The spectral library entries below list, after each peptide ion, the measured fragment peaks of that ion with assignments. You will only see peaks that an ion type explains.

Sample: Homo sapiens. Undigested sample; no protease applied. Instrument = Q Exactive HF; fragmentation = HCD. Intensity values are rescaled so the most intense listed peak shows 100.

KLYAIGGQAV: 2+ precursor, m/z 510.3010
```text
72.082|90 "V immonium"
84.045|30 "Q-NH3 immonium"
84.082|57 "K-NH3 immonium"
86.097|100 "L/I immonium"
101.072|21 "Q immonium"
101.108|5 "a1"
118.087|58 "y1"
136.076|31 "Y immonium"
171.113|5 "y2-H2O"
189.124|31 "y2"
242.187|6 "b2"
243.110|21 "int GGQ"
299.173|3 "y3-H2O"
314.147|14 "int GGQA"
323.702|5 "b6++"
348.193|7 "int LYA"
352.212|3 "b7++"
356.194|4 "y4-H2O"
405.252|6 "b3"
476.288|8 "b4"
561.378|7 "a5"
589.373|20 "b5"
646.397|5 "b6"
703.419|7 "b7"
814.450|3 "b8-NH3"
831.476|19 "b8"
902.513|5 "b9"
```
ID confidence: 99%